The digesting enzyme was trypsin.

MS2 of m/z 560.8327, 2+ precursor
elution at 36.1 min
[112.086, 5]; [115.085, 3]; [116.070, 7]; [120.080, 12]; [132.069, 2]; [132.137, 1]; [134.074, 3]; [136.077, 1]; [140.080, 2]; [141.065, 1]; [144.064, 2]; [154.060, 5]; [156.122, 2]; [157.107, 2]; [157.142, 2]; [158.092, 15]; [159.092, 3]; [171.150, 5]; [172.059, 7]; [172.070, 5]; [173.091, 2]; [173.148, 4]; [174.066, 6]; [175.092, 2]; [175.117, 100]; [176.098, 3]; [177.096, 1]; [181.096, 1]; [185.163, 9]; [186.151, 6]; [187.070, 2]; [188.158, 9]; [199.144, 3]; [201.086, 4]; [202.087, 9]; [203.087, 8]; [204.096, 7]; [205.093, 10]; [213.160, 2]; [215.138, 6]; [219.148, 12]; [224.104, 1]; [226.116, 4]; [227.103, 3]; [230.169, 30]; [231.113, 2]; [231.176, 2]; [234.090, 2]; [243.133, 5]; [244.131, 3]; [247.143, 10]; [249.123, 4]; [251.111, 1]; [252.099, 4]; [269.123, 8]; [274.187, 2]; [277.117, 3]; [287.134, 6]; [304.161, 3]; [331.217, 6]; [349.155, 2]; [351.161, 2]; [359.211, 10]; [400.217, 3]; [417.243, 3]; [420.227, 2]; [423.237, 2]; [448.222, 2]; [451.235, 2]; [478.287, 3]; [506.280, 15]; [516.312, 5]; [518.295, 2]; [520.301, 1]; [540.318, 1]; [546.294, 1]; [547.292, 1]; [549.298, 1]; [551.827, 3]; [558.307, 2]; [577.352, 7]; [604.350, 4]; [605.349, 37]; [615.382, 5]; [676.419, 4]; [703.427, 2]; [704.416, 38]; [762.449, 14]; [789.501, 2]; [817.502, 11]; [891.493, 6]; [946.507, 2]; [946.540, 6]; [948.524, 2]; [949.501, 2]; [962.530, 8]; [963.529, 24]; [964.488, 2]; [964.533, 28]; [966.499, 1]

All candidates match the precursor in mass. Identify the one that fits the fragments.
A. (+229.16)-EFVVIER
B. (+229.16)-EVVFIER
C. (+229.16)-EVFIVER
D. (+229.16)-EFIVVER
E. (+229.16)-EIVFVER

A, i.e. (+229.16)-EFVVIER.

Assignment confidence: 0.99
Fragment matches: 175.117 y1; 704.416 b4; 605.349 b3; 230.169 tag ion; 158.092 y1-NH3; 506.280 b2; 762.449 y6; 120.080 imm(F); 219.148 int. FV-CO; 817.502 b5; 359.211 b1; 247.143 int. FV; 185.163 int. VI-CO; 577.352 a3; 331.217 a1; 946.540 b6; 287.134 y2-NH3; 215.138 int. IE-CO; 615.382 y5; 516.312 y4; 112.086 imm(R-NH3); 171.150 int. VV-CO; 243.133 int. IE; 676.419 a4; 478.287 a2; 304.161 y2; 199.144 int. VV; 400.217 y3-NH3; 417.243 y3; 551.827 precursor-H2O^2+; 213.160 int. VI; 157.107 y1-H2O; 789.501 a5